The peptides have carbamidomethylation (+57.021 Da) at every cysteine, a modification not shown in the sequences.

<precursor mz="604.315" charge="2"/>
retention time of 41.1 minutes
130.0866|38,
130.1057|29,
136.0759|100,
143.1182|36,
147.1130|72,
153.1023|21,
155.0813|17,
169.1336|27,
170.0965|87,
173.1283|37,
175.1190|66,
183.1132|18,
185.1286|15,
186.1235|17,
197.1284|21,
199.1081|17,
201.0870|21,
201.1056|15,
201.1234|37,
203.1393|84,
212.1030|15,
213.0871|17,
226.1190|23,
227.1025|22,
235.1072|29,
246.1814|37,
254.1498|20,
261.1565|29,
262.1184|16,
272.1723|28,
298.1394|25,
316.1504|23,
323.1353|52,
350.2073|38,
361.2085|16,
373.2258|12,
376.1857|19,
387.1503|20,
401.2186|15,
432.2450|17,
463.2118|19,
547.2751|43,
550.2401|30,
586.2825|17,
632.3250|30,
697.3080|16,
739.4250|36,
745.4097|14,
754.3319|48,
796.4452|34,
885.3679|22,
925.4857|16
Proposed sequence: LSDFIAEADVK (almost certain, 99%)
Monoisotopic mass: 1206.6132 Da
Matched intensity: 26%
Bond coverage: 8 of 10
From protein: AIG1-type G domain-containing protein (LOC100147160, A0A3Q2GW83)
Neutral mass: 1206.615 Da
Order not fixed by the main ion series: L1-S2, A6-E7
Assignments: y1 (147.1130), y1-NH3 (130.0866), b2 (201.1234), a2 (173.1283), y2 (246.1814), y6 (632.3250), b3-H2O (298.1394), b3 (316.1504), internal AEAD (387.1503), internal DFI (376.1857), b2-H2O (183.1132), y4 (432.2450), y3 (361.2085), y7 (745.4097)

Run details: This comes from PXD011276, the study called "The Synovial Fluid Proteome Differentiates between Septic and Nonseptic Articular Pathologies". The sample originates from Equus caballus. Recorded for this sample: material: synovial fluid; health: healthy; collection: post mortem, abattoir; extract: ProteoMiner low-abundance protein enrichment, on-bead tryptic digest. Protease: trypsin. Instrument for these spectra: Q Exactive.